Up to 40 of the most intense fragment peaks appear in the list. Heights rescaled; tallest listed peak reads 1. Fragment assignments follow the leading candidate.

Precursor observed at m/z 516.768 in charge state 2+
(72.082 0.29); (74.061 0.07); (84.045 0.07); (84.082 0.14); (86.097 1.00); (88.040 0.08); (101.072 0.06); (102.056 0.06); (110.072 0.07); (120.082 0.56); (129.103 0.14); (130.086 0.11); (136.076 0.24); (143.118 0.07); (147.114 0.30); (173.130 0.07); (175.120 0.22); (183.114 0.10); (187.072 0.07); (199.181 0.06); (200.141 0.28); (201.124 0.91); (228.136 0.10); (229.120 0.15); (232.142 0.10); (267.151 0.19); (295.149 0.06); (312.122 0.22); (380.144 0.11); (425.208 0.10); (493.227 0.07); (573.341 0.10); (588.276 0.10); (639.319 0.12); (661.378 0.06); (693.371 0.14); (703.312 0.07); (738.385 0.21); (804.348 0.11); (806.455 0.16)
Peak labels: 175.120 = y1 +R, 639.319 = y5, 738.385 = y6 +V, 295.149 = b2 +FF, 267.151 = a2, 72.082 = imm V, 74.061 = imm T, 86.097 = imm L/I, 120.082 = imm F
What it could be:
#1 FFVM[Dioxidation]TSLR: 0.35
#2 something unlisted: 0.65

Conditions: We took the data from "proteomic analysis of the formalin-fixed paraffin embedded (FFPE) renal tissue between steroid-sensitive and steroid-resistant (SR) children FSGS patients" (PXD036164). The sample material stems from Homo sapiens. Recorded for this sample: material: kidney biopsy, formalin-fixed paraffin-embedded; clinical group: focal segmental glomerulosclerosis (children). The peptides result from digestion with trypsin. Mass spectrometer: Q Exactive HF. Fragmentation method: HCD.